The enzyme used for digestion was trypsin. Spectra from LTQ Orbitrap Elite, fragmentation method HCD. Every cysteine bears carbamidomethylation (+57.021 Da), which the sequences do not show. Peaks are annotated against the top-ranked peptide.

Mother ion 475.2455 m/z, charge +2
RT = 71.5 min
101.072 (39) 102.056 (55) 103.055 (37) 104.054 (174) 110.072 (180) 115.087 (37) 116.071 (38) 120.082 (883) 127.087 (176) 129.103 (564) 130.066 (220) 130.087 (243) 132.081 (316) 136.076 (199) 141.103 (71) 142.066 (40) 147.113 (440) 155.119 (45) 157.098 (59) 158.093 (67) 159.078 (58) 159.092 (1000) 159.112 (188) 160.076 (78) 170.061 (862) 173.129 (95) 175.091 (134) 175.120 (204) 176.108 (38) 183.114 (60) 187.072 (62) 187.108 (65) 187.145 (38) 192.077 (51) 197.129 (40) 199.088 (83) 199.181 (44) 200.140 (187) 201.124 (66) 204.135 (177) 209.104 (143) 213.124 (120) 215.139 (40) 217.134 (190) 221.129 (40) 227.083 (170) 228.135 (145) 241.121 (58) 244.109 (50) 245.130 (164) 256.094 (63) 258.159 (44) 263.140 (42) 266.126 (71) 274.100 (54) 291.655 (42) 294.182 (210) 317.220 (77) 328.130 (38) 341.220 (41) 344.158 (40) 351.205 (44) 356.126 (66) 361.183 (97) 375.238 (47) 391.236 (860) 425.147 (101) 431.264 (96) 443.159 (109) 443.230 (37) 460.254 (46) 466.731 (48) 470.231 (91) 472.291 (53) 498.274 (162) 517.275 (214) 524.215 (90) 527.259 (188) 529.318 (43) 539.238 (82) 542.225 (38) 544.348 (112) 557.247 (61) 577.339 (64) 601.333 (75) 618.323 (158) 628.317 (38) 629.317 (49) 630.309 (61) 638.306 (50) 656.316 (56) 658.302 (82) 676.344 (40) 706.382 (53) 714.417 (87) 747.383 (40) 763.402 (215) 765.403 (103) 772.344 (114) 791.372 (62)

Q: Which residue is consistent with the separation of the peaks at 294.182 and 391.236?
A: A residue mass of 97.053, that of proline (P), matches the observed gap of 97.054.

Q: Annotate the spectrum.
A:
y1: 147.113
y2: 294.182
y3: 391.236
y5: 577.339
y6: 706.382
y7: 763.402
b2: 244.109
y1-H2O: 129.103
y1-NH3: 130.087
y4-H2O: 472.291
parent-NH3^2: 466.731
imm E: 102.056
imm F: 120.082
imm W: 159.092

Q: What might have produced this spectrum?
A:
1) WGESVPFK (prob. 99%)

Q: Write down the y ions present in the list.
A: y1, y2, y3, y5, y6 and y7.

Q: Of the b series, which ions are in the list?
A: b2.